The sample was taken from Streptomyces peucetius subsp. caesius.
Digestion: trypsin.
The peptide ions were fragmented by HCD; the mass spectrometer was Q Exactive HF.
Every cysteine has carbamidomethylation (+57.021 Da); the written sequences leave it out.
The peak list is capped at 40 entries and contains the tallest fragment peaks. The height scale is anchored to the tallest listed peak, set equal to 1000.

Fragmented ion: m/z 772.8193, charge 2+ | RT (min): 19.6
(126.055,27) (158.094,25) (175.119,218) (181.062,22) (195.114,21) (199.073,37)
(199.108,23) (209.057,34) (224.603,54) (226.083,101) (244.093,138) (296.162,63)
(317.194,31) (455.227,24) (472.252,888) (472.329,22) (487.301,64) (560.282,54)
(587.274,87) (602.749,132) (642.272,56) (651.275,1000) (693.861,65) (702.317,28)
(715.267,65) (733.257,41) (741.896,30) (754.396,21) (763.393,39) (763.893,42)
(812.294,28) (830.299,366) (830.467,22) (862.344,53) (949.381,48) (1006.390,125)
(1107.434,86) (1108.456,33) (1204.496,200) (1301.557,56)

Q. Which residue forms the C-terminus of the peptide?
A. Arginine, R.

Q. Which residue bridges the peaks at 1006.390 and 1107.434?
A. Here the gap is 101.044, a match for threonine (T) with its residue mass of 101.048.

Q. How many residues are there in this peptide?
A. A total of 14 residues.

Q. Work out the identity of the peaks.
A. y1-NH3 (158.094); y1 (175.119); PP internal (195.114); PT internal (199.108); b2-H2O (226.083); b2 (244.093); PPT internal (296.162); y4-NH3 (455.227); y4 (472.252); y5 (587.274); y11++ (602.749); y12-H2O++ (642.272); y12++ (651.275); y6 (702.317); y7 (862.344); y8 (949.381); y9 (1006.390); y10 (1107.434); y11 (1204.496); y12 (1301.557)

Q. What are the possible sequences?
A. ENPPTGSCDDPAER, probability 0.99

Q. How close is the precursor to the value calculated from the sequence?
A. Taking 772.8177 as the calculated m/z, the error equals +2.0 ppm.

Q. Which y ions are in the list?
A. y1, y4, y5, y6, y7, y8, y9, y10, y11 and y12.

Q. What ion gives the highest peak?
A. The annotation at m/z 651.275 is y12++, which stands for the last 12 residues (PPTGSCDDPAER), charge 2+.

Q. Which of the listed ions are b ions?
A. b2.